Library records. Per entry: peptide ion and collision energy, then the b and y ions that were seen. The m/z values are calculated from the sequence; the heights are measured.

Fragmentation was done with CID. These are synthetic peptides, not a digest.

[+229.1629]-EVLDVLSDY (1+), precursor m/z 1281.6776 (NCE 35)
	359.21|0.020 [b(1)]
	458.28|0.080 [b(2)]
	571.37|0.110 [b(3)]
	686.39|0.780 [b(4)]
	785.46|0.500 [b(5)]
	898.54|0.500 [b(6)]
	985.58|0.190 [b(7)]
	1100.60|1.000 [b(8)]

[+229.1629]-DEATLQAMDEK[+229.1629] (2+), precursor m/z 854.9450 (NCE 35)
	345.20|0.220 [b(1)]
	376.28|0.240 [y(1)]
	474.24|0.300 [b(2)]
	475.74|0.040 [y(6) 2+]
	505.32|1.000 [y(2)]
	545.28|0.220 [b(3)]
	618.33|0.050 [y(9) 2+]
	620.35|0.230 [y(3)]
	646.32|0.310 [b(4)]
	751.39|0.270 [y(4)]
	759.41|0.360 [b(5)]
	822.42|0.490 [y(5)]
	887.47|0.460 [b(6)]
	950.48|0.270 [y(6)]
	958.50|0.290 [b(7)]
	1063.57|0.250 [y(7)]
	1089.54|0.150 [b(8)]
	1164.61|0.250 [y(8)]
	1204.57|0.840 [b(9)]
	1235.65|0.250 [y(9)]
	1333.61|0.190 [b(10)]
	1364.69|0.150 [y(10)]

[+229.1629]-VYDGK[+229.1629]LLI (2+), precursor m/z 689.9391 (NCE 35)
	329.24|0.160 [b(1)]
	492.30|0.070 [b(2)]
	511.31|0.250 [b(5) 2+]
	567.85|0.650 [b(6) 2+]
	607.33|0.880 [b(3)]
	624.39|1.000 [b(7) 2+]
	664.35|0.010 [b(4)]
	715.53|0.020 [y(4)]
	772.55|0.810 [y(5)]
	887.58|0.110 [y(6)]
	1050.64|0.310 [y(7)]

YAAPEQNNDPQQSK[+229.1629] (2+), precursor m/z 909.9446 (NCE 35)
	376.28|0.050 [y(1)]
	463.31|0.050 [y(2)]
	580.30|0.010 [y(8) 2+]
	591.37|0.020 [y(3)]
	660.30|0.020 [b(6)]
	757.38|1.000 [y(11) 2+]
	792.89|0.550 [y(12) 2+]
	816.48|0.330 [y(5)]
	828.41|0.020 [y(13) 2+]
	888.38|0.130 [b(8)]
	931.50|0.040 [y(6)]
	1003.41|0.120 [b(9)]
	1045.55|0.020 [y(7)]
	1159.59|0.070 [y(8)]
	1228.52|0.020 [b(11)]
	1287.65|0.020 [y(9)]
	1443.61|0.010 [b(13)]

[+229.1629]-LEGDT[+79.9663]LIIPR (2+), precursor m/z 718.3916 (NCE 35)
	272.17|0.380 [y(2)]
	343.25|0.070 [b(1)]
	385.26|0.800 [y(3)]
	472.30|0.160 [b(2)]
	498.34|0.140 [y(4)]
	529.32|0.030 [b(3)]
	547.27|0.030 [y(9) 2+]
	611.42|0.490 [y(5)]
	644.35|0.330 [b(4)]
	792.44|0.060 [y(6)]
	825.36|0.060 [b(5)]
	907.46|0.030 [y(7)]
	938.44|0.030 [b(6)]
	964.49|0.060 [y(8)]
	1051.53|1.000 [b(7)]
	1093.53|0.020 [y(9)]
	1164.61|0.540 [b(8)]
	1261.66|0.030 [b(9)]

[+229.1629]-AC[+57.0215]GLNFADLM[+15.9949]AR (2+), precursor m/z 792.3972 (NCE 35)
	246.16|0.010 [y(2)]
	301.21|0.060 [b(1)]
	461.24|0.050 [b(2)]
	506.28|0.570 [y(4)]
	518.26|0.030 [b(3)]
	621.30|0.030 [y(5)]
	631.34|0.120 [b(4)]
	642.30|0.020 [y(11) 2+]
	692.34|0.030 [y(6)]
	745.39|0.060 [b(5)]
	839.41|0.020 [y(7)]
	892.45|0.060 [b(6)]
	953.45|0.050 [y(8)]
	963.49|0.070 [b(7)]
	1066.54|0.010 [y(9)]
	1078.52|1.000 [b(8)]
	1123.56|0.050 [y(10)]
	1191.60|0.070 [b(9)]
	1283.59|0.060 [y(11)]
	1338.64|0.020 [b(10)]
	1409.68|0.030 [b(11)]

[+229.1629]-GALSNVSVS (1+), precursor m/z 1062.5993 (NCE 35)
	358.23|0.070 [b(2)]
	471.31|0.160 [b(3)]
	558.34|0.140 [b(4)]
	672.39|0.670 [b(5)]
	771.46|0.970 [b(6)]
	858.49|0.840 [b(7)]
	957.56|1.000 [b(8)]

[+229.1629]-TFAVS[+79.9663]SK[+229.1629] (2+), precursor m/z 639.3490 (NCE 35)
	331.22|0.140 [b(1)]
	365.19|0.030 [y(4) 2+]
	376.28|0.310 [y(1)]
	400.71|0.010 [y(5) 2+]
	463.31|0.580 [y(2)]
	474.24|0.050 [y(6) 2+]
	478.29|0.150 [b(2)]
	549.32|0.220 [b(3)]
	630.31|1.000 [y(3)]
	648.39|0.170 [b(4)]
	729.37|0.030 [y(4)]
	800.41|0.100 [y(5)]
	815.39|0.020 [b(5)]
	902.42|0.090 [b(6)]
	947.48|0.060 [y(6)]

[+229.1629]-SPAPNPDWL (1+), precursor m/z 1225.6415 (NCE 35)
	485.29|0.160 [b(3)]
	530.26|0.090 [y(4)]
	582.34|0.020 [b(4)]
	696.39|0.250 [b(5)]
	741.36|0.250 [y(6)]
	793.44|0.020 [b(6)]
	812.39|0.020 [y(7)]
	908.47|1.000 [b(7)]
	909.45|0.450 [y(8)]
	1094.55|0.300 [b(8)]